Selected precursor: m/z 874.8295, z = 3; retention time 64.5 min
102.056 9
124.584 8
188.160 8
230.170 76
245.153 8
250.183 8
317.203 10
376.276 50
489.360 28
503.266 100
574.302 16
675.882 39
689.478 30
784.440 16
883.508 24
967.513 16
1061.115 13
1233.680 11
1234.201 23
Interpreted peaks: 230.170 cleaved tag | 317.203 b(1) | 376.276 y(1) | 489.360 y(2) | 503.266 b(3) | 574.302 b(4) | 675.882 b(11)^2+ | 689.478 y(4) | 784.440 b(6) | 883.508 b(7) | 967.513 b(17)^2+
Leading candidate: [TMT6plex]-SADAPLVVRPDSGNPLDTVLK[TMT6plex]
Confidence: 90%
Explained intensity: 82%
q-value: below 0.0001
Protein: Nicotinamide phosphoribosyltransferase (nampt1, E7F8T6)
Taxon: Danio rerio

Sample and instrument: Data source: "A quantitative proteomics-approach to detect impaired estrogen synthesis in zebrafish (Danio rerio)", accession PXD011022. This sample is of Danio rerio origin. Conditions of this sample: material: testis; time: 21 days exposure. The protease here was trypsin. Instrument of acquisition: Q Exactive.